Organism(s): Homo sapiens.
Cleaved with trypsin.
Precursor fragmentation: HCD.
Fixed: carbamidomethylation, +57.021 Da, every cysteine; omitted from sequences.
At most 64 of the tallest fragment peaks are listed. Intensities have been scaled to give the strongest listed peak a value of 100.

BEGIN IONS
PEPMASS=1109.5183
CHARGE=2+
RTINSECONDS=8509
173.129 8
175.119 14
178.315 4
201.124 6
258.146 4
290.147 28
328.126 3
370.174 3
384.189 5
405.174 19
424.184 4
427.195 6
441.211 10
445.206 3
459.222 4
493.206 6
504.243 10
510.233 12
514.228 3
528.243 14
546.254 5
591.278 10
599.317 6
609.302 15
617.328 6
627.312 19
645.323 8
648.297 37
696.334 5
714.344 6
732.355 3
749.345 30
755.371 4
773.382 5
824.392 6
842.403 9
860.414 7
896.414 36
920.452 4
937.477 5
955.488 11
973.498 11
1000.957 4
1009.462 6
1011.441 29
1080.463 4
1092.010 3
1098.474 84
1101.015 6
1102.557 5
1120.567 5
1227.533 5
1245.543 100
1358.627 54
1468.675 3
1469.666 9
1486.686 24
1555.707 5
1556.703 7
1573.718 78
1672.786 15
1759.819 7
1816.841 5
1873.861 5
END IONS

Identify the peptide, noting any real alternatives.
#1 SLGSGGSVSQLFSN[Deamidated]FTGSVDDR	confident

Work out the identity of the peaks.
1245.543 -> y11+, 1098.474 -> y10+, 1573.718 -> y14+, 1358.627 -> y12+, 648.297 -> y6+, 896.414 -> y8+, 749.345 -> y7+, 1011.441 -> y9+, 290.147 -> y2+, 1486.686 -> y13+, 405.174 -> y3+, 627.312 -> b8-H2O+, 1672.786 -> y15+, 528.243 -> b7-H2O+, 175.119 -> y1+, 973.498 -> b11+, 955.488 -> b11-H2O+, 504.243 -> y4+, 591.278 -> y5+, 441.211 -> b6-H2O+, 842.403 -> b10-H2O+, 645.323 -> b8+, 173.129 -> a2+, 1759.819 -> y16+, 860.414 -> b10+, 1556.703 -> y14-NH3+, 1009.462 -> y20++, 714.344 -> b9-H2O+, 1101.015 -> parent-NH3++, 617.328 -> a8+, 201.124 -> b2+, 1102.557 -> b12-H2O+, 1816.841 -> y17+, 546.254 -> b7+, 1227.533 -> y11-H2O+, 1873.861 -> y18+, 384.189 -> b5-H2O+, 1555.707 -> y14-H2O+, 1120.567 -> b12+, 459.222 -> b6+, 1080.463 -> y10-H2O+, 258.146 -> b3+, 1000.957 -> y20-NH3++, 732.355 -> b9+, 1468.675 -> y13-H2O+

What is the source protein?
Olfactomedin-4 (OLFM4, Q6UX06), residues 59 to 80.

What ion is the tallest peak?
The m/z 1245.543 peak is y11+, meaning the last 11 residues (FSNFTGSVDDR), charge 1+.

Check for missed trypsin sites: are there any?
Missed cleavages: none.